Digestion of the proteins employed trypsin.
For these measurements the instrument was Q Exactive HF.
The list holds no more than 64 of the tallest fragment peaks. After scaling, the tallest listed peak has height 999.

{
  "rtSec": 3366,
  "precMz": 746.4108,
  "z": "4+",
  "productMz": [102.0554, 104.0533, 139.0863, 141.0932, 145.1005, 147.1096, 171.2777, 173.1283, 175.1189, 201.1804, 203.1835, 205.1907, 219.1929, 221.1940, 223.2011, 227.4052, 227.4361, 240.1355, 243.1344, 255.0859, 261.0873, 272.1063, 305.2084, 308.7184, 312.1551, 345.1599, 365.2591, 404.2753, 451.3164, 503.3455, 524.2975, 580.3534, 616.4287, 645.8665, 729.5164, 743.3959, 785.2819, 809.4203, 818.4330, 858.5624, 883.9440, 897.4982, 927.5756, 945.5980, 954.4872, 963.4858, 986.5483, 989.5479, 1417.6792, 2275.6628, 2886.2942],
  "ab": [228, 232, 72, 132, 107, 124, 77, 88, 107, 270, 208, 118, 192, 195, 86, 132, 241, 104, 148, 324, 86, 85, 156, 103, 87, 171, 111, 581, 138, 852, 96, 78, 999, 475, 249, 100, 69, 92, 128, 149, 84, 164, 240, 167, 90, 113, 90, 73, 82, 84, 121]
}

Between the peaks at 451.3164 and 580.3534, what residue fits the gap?
That is a gap of 129.0370, so it matches glutamate (E) (residue mass 129.0426).

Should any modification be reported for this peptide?
Yes. Modification entry: an iTRAQ 8-plex tag on the N-terminus and an iTRAQ 8-plex tag on K21.

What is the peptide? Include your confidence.
[iTRAQ8plex]-VVLIESLGTMETDSRPELQEK[iTRAQ8plex]
Conf.: very strong, 99%

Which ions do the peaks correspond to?
102.0554 (immonium E) | 104.0533 (immonium M) | 243.1344 (IE internal) | 261.0873 (ME internal) | 305.2084 (tag ion) | 404.2753 (b1) | 451.3164 (y1) | 503.3455 (b2) | 524.2975 (y6²⁺) | 580.3534 (y2) | 616.4287 (b3) | 645.8665 (y8²⁺) | 729.5164 (b4) | 809.4203 (y11-H2O²⁺) | 818.4330 (y11²⁺) | 858.5624 (b5) | 883.9440 (y12²⁺) | 927.5756 (b6-H2O) | 945.5980 (b6) | 954.4872 (y14-NH3²⁺)